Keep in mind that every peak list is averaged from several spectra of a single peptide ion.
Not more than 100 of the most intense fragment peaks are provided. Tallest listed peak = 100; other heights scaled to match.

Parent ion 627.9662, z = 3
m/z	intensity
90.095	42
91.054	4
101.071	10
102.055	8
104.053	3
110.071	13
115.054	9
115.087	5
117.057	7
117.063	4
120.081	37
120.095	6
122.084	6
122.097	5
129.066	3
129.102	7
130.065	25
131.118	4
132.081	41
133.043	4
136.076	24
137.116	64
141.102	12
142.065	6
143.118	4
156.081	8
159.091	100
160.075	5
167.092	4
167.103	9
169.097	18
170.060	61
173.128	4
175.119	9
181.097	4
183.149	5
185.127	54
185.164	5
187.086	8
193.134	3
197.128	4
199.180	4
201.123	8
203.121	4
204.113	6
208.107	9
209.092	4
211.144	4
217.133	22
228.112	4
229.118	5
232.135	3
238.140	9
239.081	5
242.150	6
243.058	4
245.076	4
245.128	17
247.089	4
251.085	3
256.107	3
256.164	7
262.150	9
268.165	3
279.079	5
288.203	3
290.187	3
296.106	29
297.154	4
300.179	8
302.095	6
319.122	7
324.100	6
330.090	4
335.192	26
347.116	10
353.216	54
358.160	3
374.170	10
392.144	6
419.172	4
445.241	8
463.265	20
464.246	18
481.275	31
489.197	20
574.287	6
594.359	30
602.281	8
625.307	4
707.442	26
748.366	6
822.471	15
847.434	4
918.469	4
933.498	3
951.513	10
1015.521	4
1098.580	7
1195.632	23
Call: WCYK[+58.0055]PFEDLIQPAR[+58.0055]
Certainty: 60%
Other possibilities: something unlisted [40%]
Explained peaks: 117.063 y1^2; 625.307 y5-17; 101.071 immonium Q; 102.055 immonium E; 120.081 immonium F; 136.076 immonium Y; 159.091 immonium W

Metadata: The material is from Escherichia coli. Fragmentation method: HCD.